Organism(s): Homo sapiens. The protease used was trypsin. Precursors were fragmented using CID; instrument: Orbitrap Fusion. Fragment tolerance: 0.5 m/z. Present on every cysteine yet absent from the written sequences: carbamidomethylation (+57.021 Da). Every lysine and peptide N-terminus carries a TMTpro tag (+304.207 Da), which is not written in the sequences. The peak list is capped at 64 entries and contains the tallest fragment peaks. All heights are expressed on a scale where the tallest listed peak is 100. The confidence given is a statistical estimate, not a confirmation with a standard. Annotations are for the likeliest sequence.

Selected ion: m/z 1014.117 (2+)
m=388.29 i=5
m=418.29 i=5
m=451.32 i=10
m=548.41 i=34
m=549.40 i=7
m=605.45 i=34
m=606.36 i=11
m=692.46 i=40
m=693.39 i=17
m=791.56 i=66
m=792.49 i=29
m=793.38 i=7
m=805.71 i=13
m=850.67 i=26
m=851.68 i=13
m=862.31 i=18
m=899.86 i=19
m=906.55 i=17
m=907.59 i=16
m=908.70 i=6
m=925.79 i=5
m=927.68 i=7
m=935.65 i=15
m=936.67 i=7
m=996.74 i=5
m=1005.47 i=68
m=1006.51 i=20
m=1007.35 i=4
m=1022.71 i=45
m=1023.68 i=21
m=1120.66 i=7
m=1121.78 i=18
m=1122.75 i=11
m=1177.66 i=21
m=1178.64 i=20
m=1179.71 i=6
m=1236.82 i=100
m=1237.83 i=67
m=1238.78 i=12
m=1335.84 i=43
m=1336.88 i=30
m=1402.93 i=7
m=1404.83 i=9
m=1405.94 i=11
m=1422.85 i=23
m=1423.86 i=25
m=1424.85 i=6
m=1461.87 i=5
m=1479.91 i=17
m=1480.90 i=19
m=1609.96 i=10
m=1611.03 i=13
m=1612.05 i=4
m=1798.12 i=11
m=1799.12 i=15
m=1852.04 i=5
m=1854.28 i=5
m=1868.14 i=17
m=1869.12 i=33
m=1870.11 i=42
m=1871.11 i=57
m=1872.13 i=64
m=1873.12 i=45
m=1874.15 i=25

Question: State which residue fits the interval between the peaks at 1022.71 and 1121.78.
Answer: They sit 99.07 apart, and that matches valine (V) (residue mass 99.07).

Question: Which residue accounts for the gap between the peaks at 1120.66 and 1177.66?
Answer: With a residue mass of 57.02, glycine (G) matches the gap of 57.00.

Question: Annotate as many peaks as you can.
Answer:
y1: 451.32
y2: 548.41
y3: 605.45
y4: 692.46
y5: 791.56
y6: 906.55
y8: 1120.66
y9: 1177.66
y10: 1609.96
y10++: 805.71
b1: 418.29
b2: 850.67
b4: 1022.71
b5: 1121.78
b6: 1236.82
b7: 1335.84
b8: 1422.85
b9: 1479.91
b8-H2O: 1404.83
b8-NH3: 1405.94
b9-H2O: 1461.87
parent-H2O++: 1005.47
y2 M+1: 549.40
y3 M+1: 606.36
y4 M+1: 693.39
y5 M+1: 792.49
b2 M+1: 851.68
b4 M+1: 1023.68
b5 M+1: 1122.75
y9 M+1: 1178.64
b6 M+1: 1237.83
b7 M+1: 1336.88
b8 M+1: 1423.86
b9 M+1: 1480.90

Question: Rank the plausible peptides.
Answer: LKGDVDVSGPK 99%